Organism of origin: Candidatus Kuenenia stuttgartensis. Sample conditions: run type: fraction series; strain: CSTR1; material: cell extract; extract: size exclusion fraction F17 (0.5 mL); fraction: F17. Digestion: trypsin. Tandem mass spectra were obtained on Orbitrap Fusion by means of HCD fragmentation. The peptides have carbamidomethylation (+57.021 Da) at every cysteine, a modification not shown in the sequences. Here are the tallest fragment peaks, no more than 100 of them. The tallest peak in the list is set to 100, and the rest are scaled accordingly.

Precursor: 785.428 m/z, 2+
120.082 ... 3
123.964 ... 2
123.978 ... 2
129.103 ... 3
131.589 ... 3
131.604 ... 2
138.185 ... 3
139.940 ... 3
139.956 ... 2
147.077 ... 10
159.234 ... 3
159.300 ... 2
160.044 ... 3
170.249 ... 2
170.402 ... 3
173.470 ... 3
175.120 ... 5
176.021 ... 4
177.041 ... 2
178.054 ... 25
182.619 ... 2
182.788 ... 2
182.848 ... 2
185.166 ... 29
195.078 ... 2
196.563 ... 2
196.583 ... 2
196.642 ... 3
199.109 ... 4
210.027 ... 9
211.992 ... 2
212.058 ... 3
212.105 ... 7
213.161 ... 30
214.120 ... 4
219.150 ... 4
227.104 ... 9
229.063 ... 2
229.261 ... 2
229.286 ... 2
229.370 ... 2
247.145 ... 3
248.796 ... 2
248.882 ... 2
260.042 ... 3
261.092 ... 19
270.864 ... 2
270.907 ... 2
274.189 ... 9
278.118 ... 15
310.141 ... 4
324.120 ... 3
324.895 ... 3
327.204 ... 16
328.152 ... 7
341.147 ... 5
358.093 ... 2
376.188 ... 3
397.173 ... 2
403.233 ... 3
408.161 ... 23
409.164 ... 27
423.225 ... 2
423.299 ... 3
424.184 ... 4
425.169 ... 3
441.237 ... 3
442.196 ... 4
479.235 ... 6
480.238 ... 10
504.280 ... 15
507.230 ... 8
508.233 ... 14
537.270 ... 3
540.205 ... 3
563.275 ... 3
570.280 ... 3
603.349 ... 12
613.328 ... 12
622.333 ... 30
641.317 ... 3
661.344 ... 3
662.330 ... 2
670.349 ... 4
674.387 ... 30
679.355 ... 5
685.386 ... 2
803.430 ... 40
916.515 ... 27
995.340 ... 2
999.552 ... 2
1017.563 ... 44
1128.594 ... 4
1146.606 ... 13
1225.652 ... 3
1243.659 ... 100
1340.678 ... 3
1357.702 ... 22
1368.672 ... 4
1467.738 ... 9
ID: IVNPETLEAVTEVR
Probability correct: 0.99
Matched intensity: 62%
Bond coverage: 12 of 13
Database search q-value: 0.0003
Source protein: Pantothenate synthetase (panC, A0A2C9C9R8)
Protein positions: 244-257
Taxon: Kuenenia stuttgartiensis
Neutral mass: 1568.841 Da
Residues the ladder does not order: I1-V2
Labelled peaks: 175.120 y1 | 274.189 y2 | 403.233 y3 | 504.280 y4 | 603.349 y5 | 674.387 y6 | 803.430 y7 | 916.515 y8 | 1017.563 y9 | 1146.606 y10 | 1243.659 y11 | 622.333 y11++ | 1357.702 y12 | 679.355 y12++ | 213.161 b2 | 327.204 b3 | 999.552 y9-H2O | 1128.594 y10-H2O | 1225.652 y11-H2O | 613.328 y11-H2O++ | 1340.678 y12-NH3 | 670.349 y12-H2O++ | 185.166 a2 | 199.109 int PE-CO | 212.105 int NP | 214.120 int VN | 227.104 int PE | 310.141 int PET-H2O | 328.152 int PET | 341.147 int NPE | 441.237 int PETL | 442.196 int NPET | 570.280 int PETLE | 641.317 int PETLEA